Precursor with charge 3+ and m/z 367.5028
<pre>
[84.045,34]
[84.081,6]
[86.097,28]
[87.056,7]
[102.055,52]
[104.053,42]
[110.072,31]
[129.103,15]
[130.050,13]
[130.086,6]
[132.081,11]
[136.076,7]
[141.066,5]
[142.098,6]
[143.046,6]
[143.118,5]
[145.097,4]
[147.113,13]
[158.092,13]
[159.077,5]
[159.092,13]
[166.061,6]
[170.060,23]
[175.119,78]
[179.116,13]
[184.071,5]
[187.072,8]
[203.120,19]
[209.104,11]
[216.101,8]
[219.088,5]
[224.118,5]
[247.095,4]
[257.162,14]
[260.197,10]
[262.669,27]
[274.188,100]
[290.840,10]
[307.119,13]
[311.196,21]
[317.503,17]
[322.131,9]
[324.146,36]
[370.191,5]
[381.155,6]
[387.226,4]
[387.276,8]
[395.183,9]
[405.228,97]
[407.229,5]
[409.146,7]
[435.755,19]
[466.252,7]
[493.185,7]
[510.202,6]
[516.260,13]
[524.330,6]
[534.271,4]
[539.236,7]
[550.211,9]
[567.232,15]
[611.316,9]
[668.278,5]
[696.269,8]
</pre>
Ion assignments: y1 (175.12) | y2 (274.19) | y3 (405.23) | y3^2 (203.12) | y4 (534.27) | b2 (324.15) | b3 (395.18) | b5 (567.23) | b6 (696.27) | y1-NH3 (158.09) | y2-NH3 (257.16) | y4-H2O (516.26) | a5 (539.24) | a6 (668.28) | internal AD-CO (159.08) | internal AD (187.07) | internal HA (209.10) | internal HADG (381.16) | Imm-E-H2O (84.05) | Imm-E (102.06) | Imm-M (104.05) | Imm-H (110.07) | Imm-W (159.09)
Top candidate: WHADGEMVR - 99%
Mods: none
Elemental formula: C47H69N15O14S
Theoretical neutral mass: 1099.4869 Da
Error: -0.3 ppm
Bond coverage: 6 of 8
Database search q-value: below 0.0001
From protein: Catalase (katA, Q0RKZ4)
Measured neutral mass: 1099.487 Da

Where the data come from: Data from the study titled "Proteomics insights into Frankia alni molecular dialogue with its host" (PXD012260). Organism of origin: Frankia alni ACN14a. Sample details: strain: ACN14a. Digestion of the proteins employed trypsin. The experiment used Q Exactive as its mass spectrometer.